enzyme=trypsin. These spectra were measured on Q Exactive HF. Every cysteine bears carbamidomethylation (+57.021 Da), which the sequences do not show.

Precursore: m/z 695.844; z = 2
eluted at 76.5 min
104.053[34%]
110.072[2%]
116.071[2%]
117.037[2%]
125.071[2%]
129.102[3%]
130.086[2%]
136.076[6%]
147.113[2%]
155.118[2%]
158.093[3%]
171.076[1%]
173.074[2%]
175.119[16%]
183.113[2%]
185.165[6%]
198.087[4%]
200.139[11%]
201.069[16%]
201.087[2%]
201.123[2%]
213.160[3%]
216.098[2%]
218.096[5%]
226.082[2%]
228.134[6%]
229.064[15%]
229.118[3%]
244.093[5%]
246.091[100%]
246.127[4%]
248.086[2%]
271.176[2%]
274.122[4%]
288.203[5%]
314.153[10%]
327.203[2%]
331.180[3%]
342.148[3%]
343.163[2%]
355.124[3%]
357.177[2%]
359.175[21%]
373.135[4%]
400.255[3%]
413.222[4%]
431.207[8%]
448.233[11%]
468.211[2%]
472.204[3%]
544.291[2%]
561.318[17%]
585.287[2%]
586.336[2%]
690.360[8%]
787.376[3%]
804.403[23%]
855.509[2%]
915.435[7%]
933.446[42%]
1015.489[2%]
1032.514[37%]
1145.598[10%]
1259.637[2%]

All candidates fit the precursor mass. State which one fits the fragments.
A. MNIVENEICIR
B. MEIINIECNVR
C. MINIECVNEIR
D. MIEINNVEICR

Best fit: A

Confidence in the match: 0.99
Fragment annotation:
m/z 104.05: M immonium
m/z 158.09: y1-NH3
m/z 175.12: y1
m/z 185.17: int(IV-CO)
m/z 200.14: int(NI-CO)
m/z 201.12: int(VE-CO)
m/z 213.16: int(IV)
m/z 216.10: int(EN-CO)
m/z 218.10: a2
m/z 226.08: int(EN-H2O)
m/z 228.13: int(NI)
m/z 229.06: b2-NH3
m/z 229.12: int(VE)
m/z 244.09: int(EN)
m/z 246.09: b2
m/z 246.13: int(IC-CO)
m/z 271.18: y2-NH3
m/z 274.12: int(IC)
m/z 288.20: y2
m/z 327.20: int(NIV)
m/z 331.18: a3
m/z 342.15: b3-NH3
m/z 343.16: int(VEN)
m/z 355.12: int(ENE-H2O)
m/z 357.18: int(NEI)
m/z 359.18: b3
m/z 373.14: int(ENE)
m/z 431.21: y3-NH3
m/z 448.23: y3
m/z 472.20: int(VENE)
m/z 544.29: y4-NH3
m/z 561.32: y4
m/z 690.36: y5
m/z 787.38: y6-NH3
m/z 804.40: y6
m/z 915.44: y7-H2O
m/z 933.45: y7
m/z 1015.49: y8-NH3
m/z 1032.51: y8
m/z 1145.60: y9
m/z 1259.64: y10